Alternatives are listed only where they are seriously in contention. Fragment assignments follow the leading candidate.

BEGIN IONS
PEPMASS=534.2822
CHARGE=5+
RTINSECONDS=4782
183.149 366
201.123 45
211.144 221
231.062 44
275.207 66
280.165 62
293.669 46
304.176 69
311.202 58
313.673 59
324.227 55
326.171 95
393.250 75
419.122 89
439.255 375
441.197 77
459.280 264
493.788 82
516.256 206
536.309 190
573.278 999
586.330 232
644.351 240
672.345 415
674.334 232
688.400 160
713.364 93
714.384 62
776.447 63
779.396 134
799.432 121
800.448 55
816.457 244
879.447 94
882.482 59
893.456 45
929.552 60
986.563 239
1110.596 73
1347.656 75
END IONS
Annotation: 183.149 internal PL-CO | 211.144 internal PL | 231.062 internal DD | 275.207 y2 | 304.176 b2 | 324.227 internal PLL | 326.171 internal LDP | 419.122 internal DDMG | 439.255 internal PLLD | 441.197 internal DPID | 493.788 y9²⁺ | 516.256 b4 | 536.309 internal PLLDP | 573.278 b5 | 644.351 a6 | 672.345 b6 | 674.334 y12²⁺ | 688.400 y6 | 779.396 y14²⁺ | 799.432 y7-NH3 | 816.457 y7 | 882.482 b8 | 893.456 y16²⁺ | 929.552 y8 | 986.563 y9 | 1110.596 b10 | 1347.656 y12
Leading candidate: RFPDGVPLLDPIDDMGIQDQGLKK
Est. probability: 0.99
Other possibilities: none
Mods: none; Formula: C118H191N31O37S; Precursor mass error: +0.3 ppm; Bond coverage: 12 of 23

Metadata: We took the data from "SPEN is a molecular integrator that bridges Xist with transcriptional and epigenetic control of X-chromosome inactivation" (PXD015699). The biological source of the sample is Mus musculus. Recorded for this sample: material: nuclear extract; extract: GFP-trap immunoprecipitate. Proteins were proteolysed with trypsin. The mass spectrometer used was Q Exactive HF-X, with HCD as the fragmentation method.